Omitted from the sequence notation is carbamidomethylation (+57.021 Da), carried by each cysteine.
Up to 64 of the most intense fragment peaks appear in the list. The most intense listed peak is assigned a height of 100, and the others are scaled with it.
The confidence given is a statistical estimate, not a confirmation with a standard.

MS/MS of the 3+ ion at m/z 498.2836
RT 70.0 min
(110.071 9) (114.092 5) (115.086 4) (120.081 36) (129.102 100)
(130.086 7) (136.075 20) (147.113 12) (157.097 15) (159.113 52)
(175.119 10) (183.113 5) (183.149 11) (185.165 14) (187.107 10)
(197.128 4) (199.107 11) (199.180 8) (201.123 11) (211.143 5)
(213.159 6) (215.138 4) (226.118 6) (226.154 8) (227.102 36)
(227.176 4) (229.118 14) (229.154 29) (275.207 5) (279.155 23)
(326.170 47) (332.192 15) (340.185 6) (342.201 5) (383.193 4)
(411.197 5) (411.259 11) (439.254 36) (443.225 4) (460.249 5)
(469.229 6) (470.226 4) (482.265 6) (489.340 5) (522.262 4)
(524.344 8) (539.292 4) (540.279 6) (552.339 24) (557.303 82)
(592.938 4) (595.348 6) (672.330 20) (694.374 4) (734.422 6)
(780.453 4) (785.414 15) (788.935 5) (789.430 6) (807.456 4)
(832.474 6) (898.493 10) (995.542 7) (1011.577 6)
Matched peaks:
* 129.10 = a2
* 130.09 = y1-17
* 147.11 = y1
* 157.10 = b2
* 226.15 = a3
* 279.16 = y5^2
* 326.17 = int. VPE
* 332.19 = y3
* 342.20 = int. EVI
* 383.19 = b4
* 411.20 = int. PQGQ
* 439.25 = int. PEVI
* 443.23 = y4-17
* 460.25 = y4
* 482.27 = b5
* 540.28 = y5-17
* 552.34 = int. PEVII
* 557.30 = y5
* 595.35 = b6
* 672.33 = y6
* 785.41 = y7
* 898.49 = y8
* 1011.58 = y9
Proposed peptide: GVPEVIILDPQGQK
Estimated confidence: 0.99
Molecular formula: C67H113N17O21
Theoretical neutral mass: 1491.8297 Da
Mass error: -0.5 ppm
Matched intensity: 53%

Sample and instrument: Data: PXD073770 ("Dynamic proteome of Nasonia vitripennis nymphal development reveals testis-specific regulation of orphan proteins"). Source species: Nasonia vitripennis. The proteins underwent trypsin digestion. The mass spectrometer used for acquisition was Q Exactive HF.